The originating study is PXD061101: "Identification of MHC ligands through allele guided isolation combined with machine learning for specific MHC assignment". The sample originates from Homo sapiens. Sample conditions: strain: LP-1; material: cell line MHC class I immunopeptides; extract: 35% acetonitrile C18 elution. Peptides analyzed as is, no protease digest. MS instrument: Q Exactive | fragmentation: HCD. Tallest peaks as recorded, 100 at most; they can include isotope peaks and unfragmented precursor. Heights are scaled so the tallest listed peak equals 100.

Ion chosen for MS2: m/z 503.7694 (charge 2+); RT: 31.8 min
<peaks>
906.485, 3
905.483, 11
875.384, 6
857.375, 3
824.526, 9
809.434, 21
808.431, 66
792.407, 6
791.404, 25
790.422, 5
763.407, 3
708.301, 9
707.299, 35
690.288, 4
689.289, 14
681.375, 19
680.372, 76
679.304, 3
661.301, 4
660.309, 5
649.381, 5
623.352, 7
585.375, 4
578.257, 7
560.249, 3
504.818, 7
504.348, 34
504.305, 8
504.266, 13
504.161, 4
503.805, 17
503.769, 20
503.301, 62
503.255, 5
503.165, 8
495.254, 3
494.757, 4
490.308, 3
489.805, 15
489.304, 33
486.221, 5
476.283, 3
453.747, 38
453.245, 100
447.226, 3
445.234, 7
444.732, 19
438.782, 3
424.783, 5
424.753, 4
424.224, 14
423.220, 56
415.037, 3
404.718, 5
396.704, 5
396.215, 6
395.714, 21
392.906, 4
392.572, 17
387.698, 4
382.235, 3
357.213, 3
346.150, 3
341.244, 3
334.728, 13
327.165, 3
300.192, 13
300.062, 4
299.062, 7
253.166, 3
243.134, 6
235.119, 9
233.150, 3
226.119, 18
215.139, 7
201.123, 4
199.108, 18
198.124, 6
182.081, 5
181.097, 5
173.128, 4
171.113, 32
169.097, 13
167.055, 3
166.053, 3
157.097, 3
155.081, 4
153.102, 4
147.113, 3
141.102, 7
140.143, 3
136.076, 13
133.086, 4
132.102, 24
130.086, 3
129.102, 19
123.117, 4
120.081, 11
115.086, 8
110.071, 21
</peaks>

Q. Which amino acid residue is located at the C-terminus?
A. Leucine or isoleucine, symbol L/I.

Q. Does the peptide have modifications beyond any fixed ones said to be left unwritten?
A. The answer is no.

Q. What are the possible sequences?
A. {"TPQGFRSTL": "99%"}

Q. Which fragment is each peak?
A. 132.102 is y1; 233.150 is y2; 476.283 is y4; 623.352 is y5; 680.372 is y6; 808.431 is y7; 404.718 is y7^2; 905.483 is y8; 453.245 is y8^2; 199.108 is b2; 327.165 is b3; 387.698 is b7^2; 215.139 is y2-H2O; 790.422 is y7-H2O; 791.404 is y7-NH3; 395.714 is y7-H2O^2; 444.732 is y8-NH3^2; 181.097 is b2-H2O; 171.113 is a2; 503.769 is precursor^2; 198.124 is int. PQ-CO; 226.119 is int. PQ; 120.081 is imm(F); 396.215 is y7-H2O^2 isotope; 445.234 is y8-NH3^2 isotope; 453.747 is y8^2 isotope; 504.266 is precursor^2 isotope; 681.375 is y6 isotope; 792.407 is y7-NH3 isotope; 809.434 is y7 isotope; 906.485 is y8 isotope

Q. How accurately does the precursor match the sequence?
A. Calculation gives m/z 503.7694, hence an error of -0.1 ppm.

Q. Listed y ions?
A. y1, y2, y4, y5, y6, y7 and y8.

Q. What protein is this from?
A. Activating signal cointegrator 1 complex subunit 1 (ASCC1, Q8N9N2), residues 55 to 63.

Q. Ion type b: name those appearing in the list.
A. b2, b3 and b7.